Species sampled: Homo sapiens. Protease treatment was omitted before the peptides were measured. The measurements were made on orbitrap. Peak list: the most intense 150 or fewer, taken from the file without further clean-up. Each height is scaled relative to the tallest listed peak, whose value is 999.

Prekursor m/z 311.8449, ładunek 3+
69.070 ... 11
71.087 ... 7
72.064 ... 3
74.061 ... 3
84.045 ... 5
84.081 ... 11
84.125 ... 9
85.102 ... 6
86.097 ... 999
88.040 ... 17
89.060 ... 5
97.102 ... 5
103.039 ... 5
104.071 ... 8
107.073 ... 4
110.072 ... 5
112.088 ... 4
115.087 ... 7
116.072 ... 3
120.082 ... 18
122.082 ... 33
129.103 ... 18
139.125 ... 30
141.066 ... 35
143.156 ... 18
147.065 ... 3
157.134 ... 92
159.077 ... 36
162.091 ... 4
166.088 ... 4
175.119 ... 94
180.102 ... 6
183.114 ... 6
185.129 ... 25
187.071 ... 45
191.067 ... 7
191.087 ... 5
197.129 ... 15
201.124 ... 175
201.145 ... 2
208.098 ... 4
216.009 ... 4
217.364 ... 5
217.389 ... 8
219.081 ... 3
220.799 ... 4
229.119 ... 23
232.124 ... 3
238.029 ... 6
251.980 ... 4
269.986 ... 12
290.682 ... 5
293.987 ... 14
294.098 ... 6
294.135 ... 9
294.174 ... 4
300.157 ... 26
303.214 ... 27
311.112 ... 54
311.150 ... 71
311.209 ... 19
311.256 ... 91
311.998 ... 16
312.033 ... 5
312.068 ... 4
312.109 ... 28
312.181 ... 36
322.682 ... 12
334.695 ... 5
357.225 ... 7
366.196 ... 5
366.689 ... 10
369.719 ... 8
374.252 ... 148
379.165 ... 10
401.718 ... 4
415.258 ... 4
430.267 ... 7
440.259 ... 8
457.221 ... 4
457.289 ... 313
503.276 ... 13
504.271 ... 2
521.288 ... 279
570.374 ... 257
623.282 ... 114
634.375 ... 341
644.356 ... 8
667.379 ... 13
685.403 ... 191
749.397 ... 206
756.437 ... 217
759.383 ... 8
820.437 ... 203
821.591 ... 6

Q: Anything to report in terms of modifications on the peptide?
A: Yes, it has oxidation on M5.

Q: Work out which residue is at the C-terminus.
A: Arginine (R).

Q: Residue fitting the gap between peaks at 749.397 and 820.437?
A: For a gap of 71.040, the match is alanine (A), with residue mass 71.037.

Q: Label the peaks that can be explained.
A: 84.081 Imm-K-NH3; 86.097 Imm-L/I; 88.040 Imm-D; 112.088 Imm-R-NH3; 157.134 a2; 159.077 int AD-CO; 175.119 y1; 185.129 b2; 187.071 int AD; 191.087 int M[Oxidation]A-CO; 201.124 int DI-CO; 219.081 int M[Oxidation]A; 229.119 int DI; 300.157 b3; 303.214 y2; 357.225 y3-NH3; 366.196 y6-H2O++; 366.689 y6-NH3++; 374.252 y3; 401.718 y7-H2O++; 457.289 y4-CH4SO; 503.276 y4-H2O; 521.288 y4; 570.374 y5-CH4SO; 634.375 y5; 685.403 y6-CH4SO; 749.397 y6; 756.437 y7-CH4SO; 820.437 y7

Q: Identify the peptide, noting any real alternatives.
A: {"LADIM[Oxidation]AKR": "almost certain"}